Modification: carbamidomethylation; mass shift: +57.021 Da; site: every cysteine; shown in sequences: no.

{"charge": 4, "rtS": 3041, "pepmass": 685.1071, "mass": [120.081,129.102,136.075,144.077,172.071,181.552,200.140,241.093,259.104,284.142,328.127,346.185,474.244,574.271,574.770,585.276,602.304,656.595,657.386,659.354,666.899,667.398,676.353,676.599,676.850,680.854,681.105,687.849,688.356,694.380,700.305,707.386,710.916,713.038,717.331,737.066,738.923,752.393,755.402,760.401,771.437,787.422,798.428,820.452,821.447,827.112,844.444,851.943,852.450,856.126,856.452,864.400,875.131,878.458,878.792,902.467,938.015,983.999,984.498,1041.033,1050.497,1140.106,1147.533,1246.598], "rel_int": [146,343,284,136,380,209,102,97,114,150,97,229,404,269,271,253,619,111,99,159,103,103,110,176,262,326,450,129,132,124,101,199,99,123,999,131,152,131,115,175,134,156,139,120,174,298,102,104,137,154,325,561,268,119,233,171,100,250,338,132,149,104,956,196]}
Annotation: 120.08 (imm(F)) | 136.08 (imm(Y)) | 144.08 (a2) | 172.07 (b2) | 200.14 (internal AK) | 241.09 (b3-H2O) | 259.10 (b3) | 284.14 (internal PW) | 328.13 (b4-H2O) | 346.19 (y3) | 474.24 (y4) | 574.27 (y9 2+) | 574.77 (y9 2+ isotope) | 585.28 (y5-NH3) | 602.30 (y5) | 656.60 (y23 4+) | 680.85 (precursor-NH3 4+) | 681.11 (precursor-NH3 4+ isotope) | 687.85 (y11 2+) | 688.36 (y11 2+ isotope) | 700.31 (y6-NH3) | 717.33 (y6) | 755.40 (b20 3+) | 760.40 (y19 3+) | 771.44 (b8) | 787.42 (y13 2+) | 827.11 (y21 3+) | 851.94 (y14 2+) | 852.45 (y14 2+ isotope) | 856.13 (y22 3+) | 864.40 (y7) | 875.13 (y23 3+) | 902.47 (y15 2+) | 984.00 (y16 2+) | 984.50 (y16 2+ isotope) | 1140.11 (y19 2+) | 1147.53 (y9) | 1246.60 (y10)
Hits:
* NGSSLAKIYTEAKKVPWFDQQNGR | near certain, 99%
Modified residues: none; Formula: C122H189N35O37; Protein: Histone H1.10 (H1-10, Q92522); Protein positions: 63-86; Protein's organism: Homo sapiens

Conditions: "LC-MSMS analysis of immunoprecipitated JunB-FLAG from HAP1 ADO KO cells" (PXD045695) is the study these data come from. The specimen is from Homo sapiens. Recorded for this sample: strain: HAP1; material: cells; genotype: ADO knockout, transfected with JUNB-FLAG plasmid; health: chronic myelogenous leukemia derived cell line; treatment: non-targeting control siRNA; dose: 25 nM siRNA; medium: IMDM; extract: JUNB-FLAG immunoprecipitation (Flag-Trap), Arg-C digest. Tandem mass spectra were obtained on Orbitrap Eclipse by means of HCD fragmentation.